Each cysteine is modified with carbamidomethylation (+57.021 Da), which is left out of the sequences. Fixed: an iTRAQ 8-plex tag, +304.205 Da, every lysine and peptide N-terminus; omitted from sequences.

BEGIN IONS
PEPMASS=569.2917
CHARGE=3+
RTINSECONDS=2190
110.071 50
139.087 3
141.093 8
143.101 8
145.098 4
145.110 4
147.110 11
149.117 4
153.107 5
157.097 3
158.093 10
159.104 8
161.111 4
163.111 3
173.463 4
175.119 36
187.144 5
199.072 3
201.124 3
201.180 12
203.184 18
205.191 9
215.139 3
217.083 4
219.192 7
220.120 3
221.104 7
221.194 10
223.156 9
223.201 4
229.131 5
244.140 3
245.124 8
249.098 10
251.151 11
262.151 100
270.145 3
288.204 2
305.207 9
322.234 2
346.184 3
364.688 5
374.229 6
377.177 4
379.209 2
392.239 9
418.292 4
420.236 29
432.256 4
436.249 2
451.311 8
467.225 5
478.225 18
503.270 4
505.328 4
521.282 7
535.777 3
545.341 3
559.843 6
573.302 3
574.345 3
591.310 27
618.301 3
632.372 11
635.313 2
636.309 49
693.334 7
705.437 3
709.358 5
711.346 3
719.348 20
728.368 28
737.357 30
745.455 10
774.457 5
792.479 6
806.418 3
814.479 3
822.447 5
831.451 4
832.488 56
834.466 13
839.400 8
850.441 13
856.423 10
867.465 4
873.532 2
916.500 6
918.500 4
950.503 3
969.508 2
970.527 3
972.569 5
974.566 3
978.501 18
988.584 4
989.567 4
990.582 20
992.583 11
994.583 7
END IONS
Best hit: DTDTLQHLTDSR
Est. probability: 99%
Modifications: only the fixed ones
Formula: C63[13C]7H116N21[15N]O27
Theoretical neutral mass: 1704.8585 Da
Matched intensity: 57%
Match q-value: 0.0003
Precursor neutral mass: 1704.853 Da
Order not fixed by the main ion series: none
Marked peaks: y1 = 175.12, y2 = 262.15, y3 = 377.18, y4 = 478.23, y5 = 591.31, y6 = 728.37, y6²⁺ = 364.69, y7 = 856.42, y8 = 969.51, y9²⁺ = 535.78, b1 = 420.24, b2 = 521.28, b3 = 636.31, b4 = 737.36, b5 = 850.44, b6 = 978.50, y1-NH3 = 158.09, y2-H2O = 244.14, y2-NH3 = 245.12, y5-H2O = 573.30, y6-NH3 = 711.35, y7-NH3 = 839.40, y11-NH3²⁺ = 635.31, b2-H2O = 503.27, b3-H2O = 618.30, b4-H2O = 719.35, a1 = 392.24, a5 = 822.45, a6 = 950.50, internal-TL-CO = 187.14, internal-TD-H2O = 199.07, internal-TL = 215.14, internal-TD = 217.08, internal-HL-CO = 223.16, internal-HL = 251.15, internal-LQH = 379.21, internal-HLTD = 467.23, immonium H = 110.07

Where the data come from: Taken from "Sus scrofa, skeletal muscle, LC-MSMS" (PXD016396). In terms of species, the sample is from Sus scrofa domesticus. Sample details: run type: fraction series; strain: Duroc x Landrace x Large White crossbred; material: longissimus dorsi skeletal muscle; multiplexed diets: control (1.31% lysine), lysine deficiency (0.83% lysine), lysine rescue, pooled reference; fraction: 8. Digestion enzyme: trypsin. The instrument in this experiment was Orbitrap Fusion; ions were fragmented by HCD.